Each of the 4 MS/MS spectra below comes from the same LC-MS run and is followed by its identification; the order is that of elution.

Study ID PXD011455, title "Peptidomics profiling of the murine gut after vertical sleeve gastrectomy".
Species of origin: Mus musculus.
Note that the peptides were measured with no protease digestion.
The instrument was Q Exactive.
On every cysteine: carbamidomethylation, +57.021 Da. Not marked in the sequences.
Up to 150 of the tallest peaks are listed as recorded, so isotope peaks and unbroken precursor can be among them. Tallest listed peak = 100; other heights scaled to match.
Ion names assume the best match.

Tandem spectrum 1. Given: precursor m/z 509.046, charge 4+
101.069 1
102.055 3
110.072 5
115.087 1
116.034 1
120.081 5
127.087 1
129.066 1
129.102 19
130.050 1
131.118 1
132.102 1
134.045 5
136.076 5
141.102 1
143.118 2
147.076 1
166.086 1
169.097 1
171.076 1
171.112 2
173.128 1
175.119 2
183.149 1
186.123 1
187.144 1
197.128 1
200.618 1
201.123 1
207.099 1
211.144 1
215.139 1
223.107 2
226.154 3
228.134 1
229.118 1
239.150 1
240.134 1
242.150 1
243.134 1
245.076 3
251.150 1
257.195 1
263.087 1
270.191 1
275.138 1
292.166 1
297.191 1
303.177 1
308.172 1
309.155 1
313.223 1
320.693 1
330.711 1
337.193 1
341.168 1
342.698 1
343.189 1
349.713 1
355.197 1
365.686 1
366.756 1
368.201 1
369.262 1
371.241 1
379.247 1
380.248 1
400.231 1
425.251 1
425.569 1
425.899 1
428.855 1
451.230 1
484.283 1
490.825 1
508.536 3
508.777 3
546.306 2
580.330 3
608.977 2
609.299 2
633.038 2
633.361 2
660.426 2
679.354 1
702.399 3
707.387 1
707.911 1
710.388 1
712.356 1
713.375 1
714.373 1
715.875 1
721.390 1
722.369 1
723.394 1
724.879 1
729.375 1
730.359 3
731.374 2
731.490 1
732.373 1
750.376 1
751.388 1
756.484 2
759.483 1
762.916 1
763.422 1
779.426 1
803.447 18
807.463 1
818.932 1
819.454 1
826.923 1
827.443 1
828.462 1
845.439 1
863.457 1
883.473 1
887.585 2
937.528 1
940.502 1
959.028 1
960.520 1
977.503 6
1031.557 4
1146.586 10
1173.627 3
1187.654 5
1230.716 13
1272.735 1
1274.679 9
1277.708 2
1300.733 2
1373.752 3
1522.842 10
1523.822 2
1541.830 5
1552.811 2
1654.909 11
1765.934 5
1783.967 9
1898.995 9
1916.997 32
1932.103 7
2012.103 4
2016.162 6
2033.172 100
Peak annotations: 803.447 -> y7 | 1031.557 -> y9 | 1146.586 -> y10 | 1274.679 -> y11 | 425.569 -> y11^3+ | 1373.752 -> y12 | 369.262 -> b3 | 660.426 -> b5 | 330.711 -> b5^2+ | 759.483 -> b6 | 380.248 -> b6^2+ | 887.585 -> b7 | 1230.716 -> b10 | 102.055 -> y1-H2O | 451.230 -> y8-NH3^2+ | 959.028 -> y16-NH3^2+ | 239.150 -> b2-NH3 | 120.081 -> b2-NH3^2+ | 371.241 -> b6-H2O^2+ | 731.490 -> a6 | 2033.172 -> precursor | 136.076 -> imm. Y
Sequences that fit: {"VRIYKVKDLDNRGLSRT": 0.90}
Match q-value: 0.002; Measured neutral mass: 2032.155 Da

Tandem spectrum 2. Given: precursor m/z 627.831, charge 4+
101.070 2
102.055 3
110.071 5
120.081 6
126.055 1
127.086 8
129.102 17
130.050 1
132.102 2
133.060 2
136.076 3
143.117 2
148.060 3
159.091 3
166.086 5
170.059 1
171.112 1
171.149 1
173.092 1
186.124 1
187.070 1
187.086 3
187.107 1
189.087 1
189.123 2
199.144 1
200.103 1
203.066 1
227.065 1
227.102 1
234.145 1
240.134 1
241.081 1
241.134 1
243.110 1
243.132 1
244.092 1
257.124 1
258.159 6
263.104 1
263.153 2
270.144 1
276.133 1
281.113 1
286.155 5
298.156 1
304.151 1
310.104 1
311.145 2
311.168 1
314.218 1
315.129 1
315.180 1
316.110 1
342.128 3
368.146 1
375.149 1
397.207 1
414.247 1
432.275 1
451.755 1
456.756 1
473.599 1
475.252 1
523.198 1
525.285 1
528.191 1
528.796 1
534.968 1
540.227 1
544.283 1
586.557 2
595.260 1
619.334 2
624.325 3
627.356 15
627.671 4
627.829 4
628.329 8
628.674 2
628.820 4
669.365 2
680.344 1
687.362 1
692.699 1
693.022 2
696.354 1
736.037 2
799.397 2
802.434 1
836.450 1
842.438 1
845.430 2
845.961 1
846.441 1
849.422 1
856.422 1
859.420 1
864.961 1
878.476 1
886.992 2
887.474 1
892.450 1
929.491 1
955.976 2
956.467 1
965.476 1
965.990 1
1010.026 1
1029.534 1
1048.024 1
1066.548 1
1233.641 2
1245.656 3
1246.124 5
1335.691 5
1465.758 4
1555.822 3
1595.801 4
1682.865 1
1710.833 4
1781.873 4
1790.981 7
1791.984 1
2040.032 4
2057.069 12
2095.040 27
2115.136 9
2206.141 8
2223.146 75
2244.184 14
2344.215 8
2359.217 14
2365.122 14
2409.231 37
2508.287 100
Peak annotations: 166.086 -> y1 | 281.113 -> y2 | 368.146 -> y3 | 540.227 -> y5 | 1465.758 -> y13 | 1710.833 -> y15 | 1781.873 -> y16 | 2095.040 -> y19 | 1048.024 -> y19^2+ | 2223.146 -> y20 | 2409.231 -> y21 | 286.155 -> b2 | 414.247 -> b3 | 456.756 -> b8^2+ | 263.104 -> y2-H2O | 2206.141 -> y20-NH3 | 258.159 -> a2 | 627.829 -> precursor^4+ | 2508.287 -> precursor | 314.218 -> int. KGK | 375.149 -> int. TASD | 101.070 -> imm. Q | 102.055 -> imm. E | 120.081 -> imm. F | 159.091 -> imm. W
Sequences that fit: {"VWKGKQANMEERKAALKTASDF": 0.90}
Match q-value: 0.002; Measured neutral mass: 2507.295 Da

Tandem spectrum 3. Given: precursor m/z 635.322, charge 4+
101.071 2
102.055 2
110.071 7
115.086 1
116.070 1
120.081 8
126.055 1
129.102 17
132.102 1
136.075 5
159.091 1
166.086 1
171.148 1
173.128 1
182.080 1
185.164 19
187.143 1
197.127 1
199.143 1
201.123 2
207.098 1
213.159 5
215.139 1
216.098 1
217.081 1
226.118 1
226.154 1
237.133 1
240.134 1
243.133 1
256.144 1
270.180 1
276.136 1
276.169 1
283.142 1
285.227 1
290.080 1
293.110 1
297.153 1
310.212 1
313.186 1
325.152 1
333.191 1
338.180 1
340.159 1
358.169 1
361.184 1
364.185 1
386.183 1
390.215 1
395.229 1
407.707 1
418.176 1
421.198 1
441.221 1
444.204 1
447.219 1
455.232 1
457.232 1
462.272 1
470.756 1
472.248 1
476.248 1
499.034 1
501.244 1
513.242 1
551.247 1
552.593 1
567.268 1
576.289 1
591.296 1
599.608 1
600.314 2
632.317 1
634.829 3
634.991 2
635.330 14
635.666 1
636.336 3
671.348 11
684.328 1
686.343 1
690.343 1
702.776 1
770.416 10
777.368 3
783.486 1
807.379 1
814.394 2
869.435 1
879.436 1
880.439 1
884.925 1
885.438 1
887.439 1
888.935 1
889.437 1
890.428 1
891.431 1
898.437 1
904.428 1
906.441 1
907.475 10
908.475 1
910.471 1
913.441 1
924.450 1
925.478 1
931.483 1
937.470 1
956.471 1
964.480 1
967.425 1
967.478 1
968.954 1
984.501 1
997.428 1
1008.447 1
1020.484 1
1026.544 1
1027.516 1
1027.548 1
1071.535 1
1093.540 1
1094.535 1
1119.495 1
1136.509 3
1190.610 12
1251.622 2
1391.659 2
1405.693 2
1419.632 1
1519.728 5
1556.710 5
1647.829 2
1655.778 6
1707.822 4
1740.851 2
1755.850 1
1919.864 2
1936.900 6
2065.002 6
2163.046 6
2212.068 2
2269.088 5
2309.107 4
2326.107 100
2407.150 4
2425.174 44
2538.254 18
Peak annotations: 182.080 -> y1 | 338.180 -> y2 | 501.244 -> y3 | 600.314 -> y4 | 671.348 -> y5 | 770.416 -> y6 | 907.475 -> y7 | 1190.610 -> y9 | 1405.693 -> y11 | 1519.728 -> y12 | 1647.829 -> y13 | 888.935 -> y14^2+ | 1936.900 -> y15 | 968.954 -> y15^2+ | 2065.002 -> y16 | 2212.068 -> y17 | 2269.088 -> y18 | 2326.107 -> y19 | 2425.174 -> y20 | 213.159 -> b2 | 270.180 -> b3 | 884.925 -> b15^2+ | 1919.864 -> y15-NH3 | 2407.150 -> y20-H2O | 185.164 -> a2 | 2538.254 -> precursor | 216.098 -> int. SQ | 226.118 -> int. QP | 237.133 -> int. HV | 276.169 -> int. FK | 290.080 -> int. CE | 333.191 -> int. GFK | 361.184 -> int. VGGF | 418.176 -> int. KCE | 421.198 -> int. PWH | 101.071 -> imm. Q | 102.055 -> imm. E | 110.071 -> imm. H | 120.081 -> imm. F | 136.075 -> imm. Y | 159.091 -> imm. W | 908.475 -> y7 13C
Sequences that fit: {"IVGGFKCEKNSQPWHVAVYRY": 0.99}
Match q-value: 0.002; Measured neutral mass: 2537.259 Da

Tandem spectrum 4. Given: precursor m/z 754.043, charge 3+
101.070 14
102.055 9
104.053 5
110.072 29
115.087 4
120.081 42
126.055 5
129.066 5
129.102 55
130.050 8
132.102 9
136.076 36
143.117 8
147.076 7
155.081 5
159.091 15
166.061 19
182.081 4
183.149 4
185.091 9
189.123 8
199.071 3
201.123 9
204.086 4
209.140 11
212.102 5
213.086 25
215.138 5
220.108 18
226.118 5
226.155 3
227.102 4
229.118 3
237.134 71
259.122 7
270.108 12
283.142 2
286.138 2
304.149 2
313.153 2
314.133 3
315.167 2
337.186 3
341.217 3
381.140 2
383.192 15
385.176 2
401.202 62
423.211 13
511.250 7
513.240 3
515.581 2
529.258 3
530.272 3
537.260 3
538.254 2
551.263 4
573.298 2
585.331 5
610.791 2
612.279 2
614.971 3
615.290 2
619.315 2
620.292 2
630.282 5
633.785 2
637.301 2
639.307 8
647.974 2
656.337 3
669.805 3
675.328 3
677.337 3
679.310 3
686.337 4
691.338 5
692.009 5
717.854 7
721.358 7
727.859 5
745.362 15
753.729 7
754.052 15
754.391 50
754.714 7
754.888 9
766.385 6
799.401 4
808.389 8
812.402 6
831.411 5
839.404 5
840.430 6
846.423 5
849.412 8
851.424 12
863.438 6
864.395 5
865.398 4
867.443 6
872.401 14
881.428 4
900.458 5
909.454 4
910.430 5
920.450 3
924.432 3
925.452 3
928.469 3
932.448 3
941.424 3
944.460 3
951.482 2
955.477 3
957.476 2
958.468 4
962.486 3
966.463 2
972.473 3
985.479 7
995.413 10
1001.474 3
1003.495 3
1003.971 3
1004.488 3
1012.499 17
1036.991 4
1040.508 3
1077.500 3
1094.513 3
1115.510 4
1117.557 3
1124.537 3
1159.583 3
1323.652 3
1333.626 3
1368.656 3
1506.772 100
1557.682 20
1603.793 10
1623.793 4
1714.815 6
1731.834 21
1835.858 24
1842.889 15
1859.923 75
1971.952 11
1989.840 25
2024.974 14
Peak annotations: 132.102 -> y1 | 189.123 -> y2 | 304.149 -> y3 | 401.202 -> y4 | 529.258 -> y5 | 1012.499 -> y18^2+ | 675.328 -> y18^3+ | 237.134 -> b2 | 423.211 -> b3 | 537.260 -> b4 | 766.385 -> b6 | 551.263 -> b9^2+ | 1603.793 -> b14 | 1731.834 -> b15 | 1859.923 -> b16 | 286.138 -> y3-H2O | 383.192 -> y4-H2O | 511.250 -> y5-H2O | 639.307 -> y6-H2O | 1003.495 -> y18-H2O^2+ | 1003.971 -> y18-NH3^2+ | 620.292 -> b5-H2O | 1714.815 -> b15-NH3 | 1842.889 -> b16-NH3 | 209.140 -> a2 | 185.091 -> int. PD-CO | 213.086 -> int. PD | 226.118 -> int. QP | 270.108 -> int. PDG | 530.272 -> int. WNTK | 101.070 -> imm. Q | 110.072 -> imm. H | 120.081 -> imm. F | 136.076 -> imm. Y | 159.091 -> imm. W
Sequences that fit: {"VHWNTKYGDFGKAVQQPDGL": 0.90}
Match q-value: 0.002; Measured neutral mass: 2259.107 Da